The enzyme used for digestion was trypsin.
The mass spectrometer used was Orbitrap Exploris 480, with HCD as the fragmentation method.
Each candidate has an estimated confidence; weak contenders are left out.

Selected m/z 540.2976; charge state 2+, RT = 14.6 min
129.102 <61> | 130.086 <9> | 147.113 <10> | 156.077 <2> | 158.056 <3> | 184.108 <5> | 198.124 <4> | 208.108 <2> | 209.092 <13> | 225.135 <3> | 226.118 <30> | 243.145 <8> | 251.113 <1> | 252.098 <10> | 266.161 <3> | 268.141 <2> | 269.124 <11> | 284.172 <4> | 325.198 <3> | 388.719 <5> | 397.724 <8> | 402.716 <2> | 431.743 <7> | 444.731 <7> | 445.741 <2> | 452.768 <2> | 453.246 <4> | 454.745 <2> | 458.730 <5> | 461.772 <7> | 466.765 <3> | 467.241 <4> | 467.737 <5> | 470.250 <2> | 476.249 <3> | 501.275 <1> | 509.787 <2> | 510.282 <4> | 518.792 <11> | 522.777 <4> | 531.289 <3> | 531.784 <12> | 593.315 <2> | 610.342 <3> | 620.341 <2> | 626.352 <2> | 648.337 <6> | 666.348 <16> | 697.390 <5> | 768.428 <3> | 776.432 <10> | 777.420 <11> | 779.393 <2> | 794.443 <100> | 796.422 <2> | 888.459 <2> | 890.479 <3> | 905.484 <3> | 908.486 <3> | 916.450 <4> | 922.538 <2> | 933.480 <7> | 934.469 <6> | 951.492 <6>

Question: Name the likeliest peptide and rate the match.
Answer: [Carbamyl]-NKPARWHK
Assignment confidence: probable, 90%

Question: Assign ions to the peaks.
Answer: 129.102 y1-H2O, 130.086 y1-NH3, 147.113 y1, 158.056 b1, 266.161 y2-H2O, 268.141 b2-H2O, 269.124 b2-NH3, 284.172 y2, 325.198 int(PAR), 397.724 y6²⁺, 458.730 b7-NH3²⁺, 461.772 y7²⁺, 467.241 b7²⁺, 470.250 y3, 531.289 prec-H2O²⁺, 531.784 prec-NH3²⁺, 593.315 b5-NH3, 610.342 b5, 626.352 y4, 648.337 int(PARWH), 697.390 y5, 768.428 a6, 777.420 y6-NH3, 779.393 b6-NH3, 794.443 y6, 796.422 b6, 905.484 a7, 916.450 b7-NH3, 922.538 y7, 933.480 b7

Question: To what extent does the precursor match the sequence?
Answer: Since the calculated m/z is 540.2965, the error works out to +2.0 ppm.

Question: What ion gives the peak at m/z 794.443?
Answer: It is y6 at m/z 794.443: the last 6 residues (PARWHK), charge 1+.

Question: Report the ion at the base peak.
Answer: The annotation at m/z 794.443 is y6, which stands for the last 6 residues (PARWHK), charge 1+.